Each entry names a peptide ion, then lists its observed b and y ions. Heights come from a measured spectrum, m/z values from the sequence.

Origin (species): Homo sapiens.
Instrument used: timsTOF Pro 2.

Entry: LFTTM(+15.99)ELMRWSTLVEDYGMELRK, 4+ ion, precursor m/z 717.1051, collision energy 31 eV
261.1598 734 b(2)
362.2074 304 b(3)
448.7366 806 y(7)++
506.2500 999 y(8)++
545.3406 453 y(4)
570.7713 574 y(9)++
620.3055 292 y(10)++
663.3227 441 b(10)++
676.3810 436 y(5)
676.8476 546 y(11)++
727.3714 828 y(12)++
733.4025 403 y(6)
757.3625 624 b(12)++
770.8875 651 y(13)++
863.9271 237 y(14)++
1011.4928 342 y(8)
1140.5354 182 y(9)
1239.6038 132 y(10)
1252.6028 441 y(20)++

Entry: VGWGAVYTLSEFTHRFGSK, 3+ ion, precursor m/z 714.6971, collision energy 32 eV
366.2010 540 y(6)++
400.1979 817 b(4)
471.2350 709 b(5)
570.3035 898 b(6)
786.8939 999 y(13)++
836.4281 695 y(14)++
871.9467 574 y(15)++
900.4574 580 y(16)++
993.4971 803 y(17)++
1022.0078 635 y(18)++

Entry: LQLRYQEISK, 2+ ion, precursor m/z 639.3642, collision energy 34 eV
234.1448 486 y(2)
242.1499 575 b(2)
347.2289 491 y(3)
511.3351 580 b(4)
767.3934 530 y(6)
802.4570 447 b(6)
931.4996 999 b(7)
1036.5786 223 y(8)
1044.5836 714 b(8)
1131.6157 430 b(9)

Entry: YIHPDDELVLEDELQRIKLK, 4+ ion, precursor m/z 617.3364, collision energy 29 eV
414.2136 170 b(3)
435.6851 578 b(7)++
449.8135 128 y(7)++
492.2271 319 b(8)++
514.3348 392 y(8)++
541.7613 311 b(9)++
571.8482 209 y(9)++
598.3033 238 b(10)++
626.2933 269 b(5)
636.3695 902 y(10)++
662.8246 285 b(11)++
692.9116 941 y(11)++
741.3203 330 b(6)
742.4457 348 y(12)++
785.5356 160 y(6)
798.9878 188 y(13)++
870.3629 999 b(7)
898.6196 92 y(7)
983.4469 819 b(8)
983.4813 29 b(16)++
1027.0624 220 y(17)++
1082.5153 175 b(9)
1095.5919 280 y(18)++

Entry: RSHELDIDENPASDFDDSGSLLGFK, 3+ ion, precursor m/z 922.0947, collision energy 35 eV
464.2867 411 y(4)
483.7356 373 b(8)++
605.2784 278 b(10)++
653.8047 607 b(11)++
689.3233 999 b(12)++
732.8393 822 b(13)++
738.3529 373 b(6)
778.3674 708 y(15)++
808.4564 512 y(8)
835.3889 443 y(16)++
851.4370 512 b(7)
921.4005 619 b(16)++
923.4833 177 y(9)
966.4639 303 b(8)
1013.9656 696 y(19)++
1038.5103 619 y(10)
1207.5408 379 b(22)++
1236.0515 487 b(23)++
1309.5857 461 b(24)++
1387.6376 335 y(13)

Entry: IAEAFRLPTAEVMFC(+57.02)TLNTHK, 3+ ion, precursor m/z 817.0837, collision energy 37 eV
284.1717 375 y(2)
314.1711 235 b(3)
385.2082 509 b(4)
385.2194 389 y(3)
437.2160 600 y(7)++
499.2623 192 y(4)
535.8033 490 b(10)++
600.3246 461 b(11)++
612.3464 428 y(5)
625.8046 658 y(10)++
649.8588 634 b(12)++
688.3777 327 b(6)
713.3940 380 y(6)
715.3790 999 b(13)++
788.9133 528 b(14)++
801.4617 255 b(7)
873.4247 250 y(7)
999.5622 471 b(9)
1020.4931 283 y(8)
1033.0215 504 y(17)++
1070.5994 432 b(10)
1133.0614 106 y(19)++
1151.5336 159 y(9)
1199.6418 187 b(11)
1298.7103 418 b(12)

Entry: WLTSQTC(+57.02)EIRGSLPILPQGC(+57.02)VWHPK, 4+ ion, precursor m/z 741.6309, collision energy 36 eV
244.1656 515 y(2)
300.1707 347 b(2)
381.2245 416 y(3)
401.2183 271 b(3)
442.2158 412 y(7)++
554.7715 999 y(9)++
567.3038 404 y(4)
611.3135 458 y(10)++
666.3722 126 y(5)
666.8219 275 b(11)++
710.3379 252 b(12)++
716.3819 469 y(12)++
717.3566 320 b(6)
766.8799 339 b(13)++
815.4063 606 b(14)++
826.4028 267 y(6)
871.9484 290 b(15)++
883.4243 675 y(7)
923.0012 339 y(16)++
928.4904 214 b(16)++
1011.4829 202 y(8)
1108.5356 671 y(9)
1221.6198 114 y(10)
1532.7526 431 b(13)

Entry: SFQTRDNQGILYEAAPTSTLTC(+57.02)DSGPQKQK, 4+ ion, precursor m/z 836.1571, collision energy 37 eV
363.1663 721 b(3)
403.2664 645 y(3)
517.7361 645 b(9)++
531.3250 266 y(4)
574.2782 948 b(10)++
574.7719 790 y(10)++
620.3151 480 b(5)
630.8202 632 b(11)++
631.3139 600 y(11)++
712.3519 873 b(12)++
725.3538 487 y(13)++
735.3420 670 b(6)
776.8732 740 b(13)++
812.3917 892 b(14)++
824.4040 727 y(15)++
847.9103 278 b(15)++
849.3849 506 b(7)
859.9225 999 y(16)++
887.4581 329 y(8)
895.4411 544 y(17)++
896.4366 866 b(16)++
959.9624 752 y(18)++
977.4435 291 b(8)
1034.4650 443 b(9)
1041.4940 600 y(19)++
1098.0361 854 y(20)++
1147.5491 443 b(10)
1148.5365 784 y(10)
1154.5781 519 y(21)++
1183.0889 360 y(22)++
1260.6332 487 b(11)
1261.6205 329 y(11)
1357.6217 190 b(25)++

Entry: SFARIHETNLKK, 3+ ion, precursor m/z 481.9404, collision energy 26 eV
356.6981 641 b(6)++
388.2918 830 y(3)
421.2194 412 b(7)++
462.2459 99 b(4)
471.7432 572 b(8)++
502.3347 651 y(4)
528.7647 189 b(9)++
569.8382 403 y(9)++
575.3300 318 b(5)
585.3067 591 b(10)++
603.3824 259 y(5)
605.3568 999 y(10)++
678.8910 552 y(11)++
712.3889 268 b(6)
732.4250 492 y(6)
841.4315 751 b(7)
942.4792 482 b(8)
1056.5221 50 b(9)
1169.6062 45 b(10)

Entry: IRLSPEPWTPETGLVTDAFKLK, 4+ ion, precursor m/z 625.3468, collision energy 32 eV
260.1969 114 y(2)
470.3085 999 b(4)
596.8505 938 y(11)++
696.4039 579 b(6)
709.8981 683 y(13)++
789.4197 885 b(14)++
822.4720 289 y(7)
979.5359 289 b(8)
1418.7889 228 y(13)

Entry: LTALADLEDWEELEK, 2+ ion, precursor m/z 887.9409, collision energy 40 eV
286.1761 468 b(3)
399.2602 527 b(4)
585.3243 204 b(6)
647.3246 345 y(5)
827.4509 300 b(8)
833.4039 999 y(6)
948.4309 132 y(7)
1077.4735 545 y(8)
1128.5571 236 b(10)
1190.5576 436 y(9)
1305.5845 254 y(10)
1376.6216 268 y(11)
1489.7057 109 y(12)